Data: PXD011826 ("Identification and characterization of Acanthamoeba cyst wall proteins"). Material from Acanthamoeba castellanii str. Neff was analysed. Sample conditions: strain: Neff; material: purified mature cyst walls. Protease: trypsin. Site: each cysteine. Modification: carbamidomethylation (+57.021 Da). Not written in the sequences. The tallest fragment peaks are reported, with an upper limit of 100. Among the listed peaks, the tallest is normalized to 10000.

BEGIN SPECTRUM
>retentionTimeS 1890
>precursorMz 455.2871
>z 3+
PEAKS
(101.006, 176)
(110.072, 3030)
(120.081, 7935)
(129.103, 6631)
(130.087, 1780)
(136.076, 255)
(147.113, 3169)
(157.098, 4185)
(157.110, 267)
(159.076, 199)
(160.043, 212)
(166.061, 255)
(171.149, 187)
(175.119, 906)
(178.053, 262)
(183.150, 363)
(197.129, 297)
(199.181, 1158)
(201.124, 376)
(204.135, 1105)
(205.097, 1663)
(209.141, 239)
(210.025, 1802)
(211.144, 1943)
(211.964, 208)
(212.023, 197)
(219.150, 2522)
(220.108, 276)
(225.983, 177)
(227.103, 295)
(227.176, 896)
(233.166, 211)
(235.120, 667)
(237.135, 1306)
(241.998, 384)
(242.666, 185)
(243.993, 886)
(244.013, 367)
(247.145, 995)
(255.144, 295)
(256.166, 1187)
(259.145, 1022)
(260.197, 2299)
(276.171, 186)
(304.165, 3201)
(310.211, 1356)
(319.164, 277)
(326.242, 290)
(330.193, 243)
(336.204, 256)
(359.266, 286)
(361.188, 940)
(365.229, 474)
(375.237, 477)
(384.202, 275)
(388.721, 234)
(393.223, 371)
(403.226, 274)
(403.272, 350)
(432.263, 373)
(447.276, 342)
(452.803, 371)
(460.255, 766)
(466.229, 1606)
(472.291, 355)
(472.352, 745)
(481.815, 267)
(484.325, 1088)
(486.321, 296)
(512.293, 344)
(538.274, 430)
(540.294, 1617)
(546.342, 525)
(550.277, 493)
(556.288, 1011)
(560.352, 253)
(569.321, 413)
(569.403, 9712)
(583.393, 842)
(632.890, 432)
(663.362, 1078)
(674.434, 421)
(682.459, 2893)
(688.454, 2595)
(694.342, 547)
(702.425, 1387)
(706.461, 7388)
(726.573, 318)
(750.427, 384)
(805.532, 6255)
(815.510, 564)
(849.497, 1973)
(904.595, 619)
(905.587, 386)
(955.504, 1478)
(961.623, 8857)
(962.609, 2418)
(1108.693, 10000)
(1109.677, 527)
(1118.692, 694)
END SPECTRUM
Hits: {"VGVFGVVHPLVLK": "99%"}
Modified residues: none; Chemical formula: C67H110N16O14; Calculated mass: 1362.8387 Da; From protein: phenylalanine--tRNA ligase (ACA1_307520, L8H4Y1); Protein's organism: Acanthamoeba castellanii; Measured neutral mass: 1362.839 Da
What each peak is: 110.072 (immonium H), 120.081 (immonium F), 129.103 (a2), 130.087 (y1-NH3), 147.113 (y1), 157.098 (b2), 183.150 (int. PL-CO), 205.097 (int. FG), 209.141 (int. VH-CO), 211.144 (int. PL), 219.150 (int. VF-CO), 235.120 (int. HP), 237.135 (int. VH), 247.145 (int. VF), 256.166 (b3), 260.197 (y2), 304.165 (int. GVF), 310.211 (int. PLV), 326.242 (int. LVL), 336.204 (int. VVH), 359.266 (y3), 361.188 (int. GVFG), 393.223 (int. GVVH), 403.272 (y7 2+), 432.263 (a5), 447.276 (int. VHPL), 452.803 (y8 2+), 460.255 (b5), 472.352 (y4), 569.403 (y5), 632.890 (y12 2+), 706.461 (y6), 805.532 (y7), 904.595 (y8), 961.623 (y9), 1108.693 (y10)